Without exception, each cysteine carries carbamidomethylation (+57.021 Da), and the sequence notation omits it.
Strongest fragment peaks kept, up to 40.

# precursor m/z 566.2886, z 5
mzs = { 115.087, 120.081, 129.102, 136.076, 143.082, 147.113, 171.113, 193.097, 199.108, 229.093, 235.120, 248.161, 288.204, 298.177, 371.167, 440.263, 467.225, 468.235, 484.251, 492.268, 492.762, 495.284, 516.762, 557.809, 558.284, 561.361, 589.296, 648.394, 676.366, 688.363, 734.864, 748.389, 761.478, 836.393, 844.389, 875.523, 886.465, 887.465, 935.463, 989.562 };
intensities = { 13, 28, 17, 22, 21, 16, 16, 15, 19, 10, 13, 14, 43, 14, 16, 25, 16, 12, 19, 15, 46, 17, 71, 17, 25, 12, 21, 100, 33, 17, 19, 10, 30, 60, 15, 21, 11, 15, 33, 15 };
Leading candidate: HPFIEWARPPQPSGVDKANEMPAPR (0.60)
Observed mass: 2826.407 Da
Peak assignments: 440.263 -> y4, 734.864 -> y14(2+), 235.120 -> b2, 120.081 -> Imm-F
Looks chimeric with: AANNISSLLTK (2+, m/z 566.32): 143.082 -> b2, 147.113 -> y1, 248.161 -> y2, 371.167 -> b4, 484.251 -> b5, 561.361 -> y5, 648.394 -> y6, 761.478 -> y7, 875.523 -> y8, 989.562 -> y9

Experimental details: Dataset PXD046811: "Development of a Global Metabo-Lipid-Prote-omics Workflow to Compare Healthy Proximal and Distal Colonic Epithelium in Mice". This one is from Mus musculus. Sample conditions: genotype: wild type; health: healthy. Digestion of the proteins employed trypsin. The fragmentation method was HCD, and the measurements were made on Q Exactive HF-X.